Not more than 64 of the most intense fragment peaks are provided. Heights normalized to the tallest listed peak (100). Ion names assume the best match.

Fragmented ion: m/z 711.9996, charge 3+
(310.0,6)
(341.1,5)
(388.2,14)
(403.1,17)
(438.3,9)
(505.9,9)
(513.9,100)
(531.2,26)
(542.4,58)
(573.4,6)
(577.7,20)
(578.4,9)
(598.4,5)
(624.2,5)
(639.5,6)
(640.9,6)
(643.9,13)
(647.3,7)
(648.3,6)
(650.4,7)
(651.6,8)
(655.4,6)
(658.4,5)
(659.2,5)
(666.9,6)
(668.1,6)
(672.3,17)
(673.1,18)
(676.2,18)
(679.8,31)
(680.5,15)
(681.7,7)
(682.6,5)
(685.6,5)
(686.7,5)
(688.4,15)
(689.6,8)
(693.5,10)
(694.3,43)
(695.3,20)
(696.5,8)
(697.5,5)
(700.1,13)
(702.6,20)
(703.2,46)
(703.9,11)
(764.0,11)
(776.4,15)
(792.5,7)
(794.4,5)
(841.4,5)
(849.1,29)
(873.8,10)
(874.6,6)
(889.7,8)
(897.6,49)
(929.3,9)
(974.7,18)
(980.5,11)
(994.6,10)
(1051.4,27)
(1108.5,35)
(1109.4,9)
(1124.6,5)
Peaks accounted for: y4 (388.2), y6 +GQ (573.4), y10 (929.3), y11^2+ +P (513.9), y12^2+ +G (542.4), y13^2+ +A (577.7), y15^2+ +GF (679.8), y17^2+ +PA (764.0), y18^2+ +G (792.5), y19^2+ +P[+15.9949] (849.1), y20^2+ +P (897.6), y22^2+ +PG (974.7), b4 (341.1), b5 +P (438.3), b9 (776.4), b11 +GF (980.5), b12 +A (1051.4), b13 +G (1108.5), b20^2+ (873.8), b23^2+ +P[+15.9949]GA (994.6), y7 or b16^2+ (688.4), b13 13C (1109.4)
Rank 1: GEPGPP[+15.9949]GPAGFAGPP[+15.9949]GADGQP[+15.9949]GAK
Match probability: 55%
Competing matches: GEPGPP[+15.9949]GPAGFAGP[+15.9949]PGADGQP[+15.9949]GAK (prob. 15%); GEPGP[+15.9949]PGPAGFAGPP[+15.9949]GADGQP[+15.9949]GAK (prob. 10%); GEPGPPGP[+15.9949]AGFAGPP[+15.9949]GADGQP[+15.9949]GAK (prob. 10%)
Observed mass: 2132.977 Da

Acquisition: Derived from Homo sapiens. Sample details: strain: BT474; material: isolated integrin-associated adhesion complexes. Recorded on LTQ FT. Expect fragment mass errors of up to 0.5 m/z.